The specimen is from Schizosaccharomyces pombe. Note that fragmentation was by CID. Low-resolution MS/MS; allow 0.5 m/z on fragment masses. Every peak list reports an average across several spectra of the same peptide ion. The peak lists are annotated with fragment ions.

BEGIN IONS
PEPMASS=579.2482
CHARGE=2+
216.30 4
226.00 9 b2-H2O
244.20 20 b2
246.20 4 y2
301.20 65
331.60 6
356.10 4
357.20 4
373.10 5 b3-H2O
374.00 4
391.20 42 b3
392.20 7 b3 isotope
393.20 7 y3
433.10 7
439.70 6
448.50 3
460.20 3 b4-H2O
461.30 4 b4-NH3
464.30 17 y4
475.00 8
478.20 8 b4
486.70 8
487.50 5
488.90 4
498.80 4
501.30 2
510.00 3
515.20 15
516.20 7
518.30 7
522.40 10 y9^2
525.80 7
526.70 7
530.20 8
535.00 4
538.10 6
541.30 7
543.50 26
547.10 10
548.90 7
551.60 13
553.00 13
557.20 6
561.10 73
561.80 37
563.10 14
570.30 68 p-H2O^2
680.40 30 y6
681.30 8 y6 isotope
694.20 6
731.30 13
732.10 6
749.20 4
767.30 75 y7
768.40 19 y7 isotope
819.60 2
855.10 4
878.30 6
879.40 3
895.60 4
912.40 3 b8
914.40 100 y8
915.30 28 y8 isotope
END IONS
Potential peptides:
#1 NEFSTDAM(ox)AR, probability 99%
Explained intensity: 51% | Backbone bonds with an ion: 7 of 9 | Order not fixed by the main ion series: T5-D6, A9-R10